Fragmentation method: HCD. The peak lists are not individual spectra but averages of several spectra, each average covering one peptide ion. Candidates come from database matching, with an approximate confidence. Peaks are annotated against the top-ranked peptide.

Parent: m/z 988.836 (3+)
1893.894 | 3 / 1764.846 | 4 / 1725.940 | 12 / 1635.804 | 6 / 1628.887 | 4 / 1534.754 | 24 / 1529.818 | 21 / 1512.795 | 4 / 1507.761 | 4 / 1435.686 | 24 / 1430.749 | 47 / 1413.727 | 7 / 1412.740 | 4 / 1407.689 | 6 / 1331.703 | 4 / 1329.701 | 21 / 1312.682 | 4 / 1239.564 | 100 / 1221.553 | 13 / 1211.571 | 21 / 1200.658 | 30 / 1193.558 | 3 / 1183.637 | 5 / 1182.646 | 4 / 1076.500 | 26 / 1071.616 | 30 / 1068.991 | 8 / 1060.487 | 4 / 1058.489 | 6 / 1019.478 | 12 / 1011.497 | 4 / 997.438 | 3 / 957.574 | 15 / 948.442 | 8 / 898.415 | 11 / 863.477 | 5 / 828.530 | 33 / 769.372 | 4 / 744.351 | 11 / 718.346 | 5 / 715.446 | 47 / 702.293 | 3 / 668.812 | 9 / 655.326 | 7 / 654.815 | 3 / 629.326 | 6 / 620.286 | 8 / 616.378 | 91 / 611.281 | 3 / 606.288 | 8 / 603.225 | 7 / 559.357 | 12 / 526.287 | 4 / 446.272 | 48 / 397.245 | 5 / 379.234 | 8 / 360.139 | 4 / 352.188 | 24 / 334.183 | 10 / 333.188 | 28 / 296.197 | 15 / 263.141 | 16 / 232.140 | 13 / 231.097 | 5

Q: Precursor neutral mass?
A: The m/z less the proton mass (1.00728), all multiplied by 3, is 2963.486 Da.

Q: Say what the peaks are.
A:
231.10 internal TE
232.14 y2
296.20 internal PVV
333.19 y3
360.14 internal TEE
397.25 internal PVVT
446.27 y4
526.29 internal PVVTE
559.36 y5
611.28 b11-H2O++
616.38 y6
620.29 b11++
629.33 b5
655.33 internal PVVTEE
668.81 b12++
715.45 y7
718.35 b13++
744.35 b6
828.53 y8
863.48 y16++
948.44 b8
957.57 y9
1019.48 b9
1058.49 b10-H2O
1068.99 b19++
1071.62 y10
1076.50 b10
1182.65 y11-H2O
1183.64 y11-NH3
1200.66 y11
1211.57 a11
1221.55 b11-H2O
1239.56 b11
1312.68 y12-NH3
1329.70 y12
1407.69 a13
1412.74 y13-H2O
1413.73 y13-NH3
1430.75 y13
1435.69 b13
1512.80 y14-NH3
1529.82 y14
1534.75 b14
1628.89 y15
1635.80 b15
1725.94 y16
1764.85 b16
1893.89 b17

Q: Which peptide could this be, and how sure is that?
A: {"ELTERN[+0.9840]GFAGYPVVTEENELVGIITGR": 0.99}

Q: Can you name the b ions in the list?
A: b5, b6, b8, b9, b10, b11, b12, b13, b14, b15, b16, b17 and b19.